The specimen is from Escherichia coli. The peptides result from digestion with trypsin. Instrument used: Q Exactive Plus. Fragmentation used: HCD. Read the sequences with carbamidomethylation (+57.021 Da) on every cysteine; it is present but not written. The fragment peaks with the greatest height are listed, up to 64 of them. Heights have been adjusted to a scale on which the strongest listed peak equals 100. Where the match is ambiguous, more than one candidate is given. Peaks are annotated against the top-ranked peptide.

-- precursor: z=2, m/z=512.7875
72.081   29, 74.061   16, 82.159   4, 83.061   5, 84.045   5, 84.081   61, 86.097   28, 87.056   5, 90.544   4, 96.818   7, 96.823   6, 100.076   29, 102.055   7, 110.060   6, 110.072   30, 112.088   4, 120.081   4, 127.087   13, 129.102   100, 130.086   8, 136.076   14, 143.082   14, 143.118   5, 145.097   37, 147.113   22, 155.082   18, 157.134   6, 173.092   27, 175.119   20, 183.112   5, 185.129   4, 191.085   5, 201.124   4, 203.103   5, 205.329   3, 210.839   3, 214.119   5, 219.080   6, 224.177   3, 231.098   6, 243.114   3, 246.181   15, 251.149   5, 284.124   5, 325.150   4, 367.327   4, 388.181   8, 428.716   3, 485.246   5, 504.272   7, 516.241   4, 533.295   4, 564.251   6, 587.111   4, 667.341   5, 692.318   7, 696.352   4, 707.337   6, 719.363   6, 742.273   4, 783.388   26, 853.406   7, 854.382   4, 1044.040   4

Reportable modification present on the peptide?
The answer is no.

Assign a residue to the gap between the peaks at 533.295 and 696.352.
Delta = 163.057; match: tyrosine (Y) (residue mass 163.063).

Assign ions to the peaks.
147.113 [y1], 246.181 [y2], 533.295 [y5], 696.352 [y6], 783.388 [y7], 129.102 [y1-18], 130.086 [y1-17], 224.177 [b2-18], 504.272 [parent-17^2], 72.081 [Imm-V], 74.061 [Imm-T], 84.045 [Imm-E-18], 84.081 [Imm-K-17], 86.097 [Imm-L/I], 102.055 [Imm-E], 136.076 [Imm-Y]

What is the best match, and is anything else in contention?
KLSYTGEVK
Match probability: 99%